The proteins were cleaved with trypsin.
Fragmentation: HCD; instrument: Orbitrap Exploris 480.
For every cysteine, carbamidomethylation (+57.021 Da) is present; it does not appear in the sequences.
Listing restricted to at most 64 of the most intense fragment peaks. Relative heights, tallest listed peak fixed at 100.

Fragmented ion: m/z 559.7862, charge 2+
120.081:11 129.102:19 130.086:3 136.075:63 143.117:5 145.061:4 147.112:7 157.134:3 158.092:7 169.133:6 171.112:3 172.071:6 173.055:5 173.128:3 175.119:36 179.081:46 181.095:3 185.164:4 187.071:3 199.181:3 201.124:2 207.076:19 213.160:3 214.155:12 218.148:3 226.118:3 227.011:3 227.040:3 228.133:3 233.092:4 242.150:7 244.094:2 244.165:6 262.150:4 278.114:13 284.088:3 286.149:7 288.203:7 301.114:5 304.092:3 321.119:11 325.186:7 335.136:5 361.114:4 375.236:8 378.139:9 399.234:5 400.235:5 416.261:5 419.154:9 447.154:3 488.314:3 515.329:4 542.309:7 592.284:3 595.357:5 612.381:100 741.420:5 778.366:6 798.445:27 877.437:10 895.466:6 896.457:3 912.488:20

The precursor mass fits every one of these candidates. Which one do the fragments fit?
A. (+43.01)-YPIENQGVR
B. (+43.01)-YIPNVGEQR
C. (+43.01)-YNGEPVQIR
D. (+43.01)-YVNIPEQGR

C
Per candidate, the matched b and y ions number 3 for A, 3 for B, 11 for C and 3 for D.

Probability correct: 85%
Marked peaks: 136.08 imm. Y | 158.09 y1-NH3 | 172.07 internal NG | 175.12 y1 | 179.08 a1 | 187.07 internal GE | 207.08 b1 | 214.16 internal QI-CO | 228.13 internal VQ | 242.15 internal QI | 288.20 y2 | 301.11 internal NGE | 304.09 b2-NH3 | 321.12 b2 | 325.19 internal PVQ | 361.11 b3-NH3 | 378.14 b3 | 399.23 y3-NH3 | 416.26 y3 | 515.33 y4 | 595.36 y5-NH3 | 612.38 y5 | 741.42 y6 | 798.45 y7 | 895.47 y8-NH3 | 912.49 y8